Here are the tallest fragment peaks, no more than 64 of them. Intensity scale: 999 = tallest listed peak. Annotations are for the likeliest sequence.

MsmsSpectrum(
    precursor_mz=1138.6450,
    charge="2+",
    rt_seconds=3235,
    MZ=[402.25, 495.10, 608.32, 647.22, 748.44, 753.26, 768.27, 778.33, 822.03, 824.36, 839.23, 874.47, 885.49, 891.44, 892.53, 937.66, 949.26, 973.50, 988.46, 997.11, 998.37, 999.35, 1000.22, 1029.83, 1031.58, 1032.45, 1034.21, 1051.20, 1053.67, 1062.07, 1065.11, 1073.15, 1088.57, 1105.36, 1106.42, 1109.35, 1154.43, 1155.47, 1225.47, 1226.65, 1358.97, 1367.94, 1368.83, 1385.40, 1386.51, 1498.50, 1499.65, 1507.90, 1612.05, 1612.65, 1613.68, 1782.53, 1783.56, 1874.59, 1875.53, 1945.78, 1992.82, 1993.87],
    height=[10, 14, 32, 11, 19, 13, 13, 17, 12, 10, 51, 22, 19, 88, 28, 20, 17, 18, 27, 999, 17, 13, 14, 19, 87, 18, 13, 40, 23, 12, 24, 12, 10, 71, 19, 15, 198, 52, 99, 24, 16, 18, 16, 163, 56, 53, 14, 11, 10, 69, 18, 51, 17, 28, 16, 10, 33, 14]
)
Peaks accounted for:
874.47	b8-NH3
891.44	b8
892.53	b8 M+1
997.11	y19++
1051.20	b9
1053.67	y20++
1105.36	b10-NH3
1106.42	b10-NH3 M+1
1154.43	y11
1155.47	y11 M+1
1225.47	y12
1226.65	y12 M+1
1385.40	y13
1386.51	y13 M+1
1498.50	y14
1499.65	y14 M+1
1612.65	y15
1613.68	y15 M+1
1782.53	y17
1783.56	y17 M+1
1874.59	b17
1875.53	b17 M+1
1992.82	y19
1993.87	y19 M+1
Match: [Carbamidomethyl]-LLPIGLNIC[Carbamidomethyl]APGDQELIALAK
Certainty: likely
Other candidates: nothing close
Neutral mass: 2275.275 Da

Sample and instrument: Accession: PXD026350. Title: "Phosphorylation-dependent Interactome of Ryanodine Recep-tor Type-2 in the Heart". Sampled organism(s): Mus musculus. Sample conditions: material: heart ventricle lysate. Proteins were proteolysed with trypsin. Tandem mass spectra were obtained on LTQ Orbitrap Discovery by means of CID fragmentation. Expect fragment mass errors of up to 0.5 m/z.